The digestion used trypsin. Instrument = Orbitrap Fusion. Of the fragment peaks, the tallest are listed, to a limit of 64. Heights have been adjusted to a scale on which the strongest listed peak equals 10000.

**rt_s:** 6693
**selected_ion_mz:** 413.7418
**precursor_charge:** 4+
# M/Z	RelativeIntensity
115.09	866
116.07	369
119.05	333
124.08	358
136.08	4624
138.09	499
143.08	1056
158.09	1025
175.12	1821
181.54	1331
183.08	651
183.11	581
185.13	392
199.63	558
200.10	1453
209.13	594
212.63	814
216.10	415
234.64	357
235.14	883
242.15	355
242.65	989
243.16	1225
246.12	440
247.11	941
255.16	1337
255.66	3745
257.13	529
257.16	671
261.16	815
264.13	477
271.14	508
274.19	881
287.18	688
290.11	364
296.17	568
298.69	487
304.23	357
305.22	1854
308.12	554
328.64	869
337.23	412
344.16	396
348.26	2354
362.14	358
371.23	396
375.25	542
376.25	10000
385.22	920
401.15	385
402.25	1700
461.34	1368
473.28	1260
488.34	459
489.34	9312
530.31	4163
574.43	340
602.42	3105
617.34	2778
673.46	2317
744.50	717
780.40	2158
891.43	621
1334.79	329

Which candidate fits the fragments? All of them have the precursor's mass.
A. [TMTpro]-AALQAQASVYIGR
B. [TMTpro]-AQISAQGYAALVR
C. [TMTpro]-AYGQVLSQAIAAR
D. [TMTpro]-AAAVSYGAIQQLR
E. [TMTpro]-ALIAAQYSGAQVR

Candidate E, [TMTpro]-ALIAAQYSGAQVR.

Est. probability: 99%
Peak annotations:
115.09: int(AA-28)
136.08: imm(Y)
143.08: int(AA)
158.09: y1-17
175.12: y1
185.13: int(IA)
200.10: int(AQ)
216.10: int(SGA)
257.13: int(GAQ)
257.16: y2-17
271.14: int(AAQ)
274.19: y2
290.11: int(YSG-18)
305.22: whole tag
308.12: int(YSG)
344.16: int(SGAQ)
348.26: a1
376.25: b1
385.22: y3-17
402.25: y3
461.34: a2
473.28: y4
489.34: b2
530.31: y5
574.43: a3
602.42: b3
617.34: y6
673.46: b4
744.50: b5
780.40: y7
891.43: y8-17